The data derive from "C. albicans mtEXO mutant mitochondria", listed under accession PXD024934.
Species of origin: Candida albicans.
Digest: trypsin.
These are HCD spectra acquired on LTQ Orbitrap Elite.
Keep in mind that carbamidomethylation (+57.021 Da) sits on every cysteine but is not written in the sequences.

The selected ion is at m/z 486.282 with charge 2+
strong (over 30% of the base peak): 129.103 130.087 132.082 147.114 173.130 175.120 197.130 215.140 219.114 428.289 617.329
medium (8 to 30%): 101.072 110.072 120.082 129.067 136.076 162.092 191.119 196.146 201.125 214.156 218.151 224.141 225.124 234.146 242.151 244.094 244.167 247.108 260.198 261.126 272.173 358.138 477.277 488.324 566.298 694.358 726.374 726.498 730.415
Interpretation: QLINDQIK
Reliability: very strong
Other contenders: none
Explained intensity: 43%
Stretches of unproven order: Q1-L2, N4-Q6
Peaks accounted for:
ion	m/z
y1-H2O	129.103
y1	147.114
y1-NH3	130.087
y5	617.329
a2	214.156
y6	730.415
y2	260.198
a1	101.072
p-H2O^2+	477.277
internal-NDQ	358.138
b2-H2O	224.141
b2-NH3	225.124
b6-H2O	694.358
b5-H2O	566.298
b2	242.151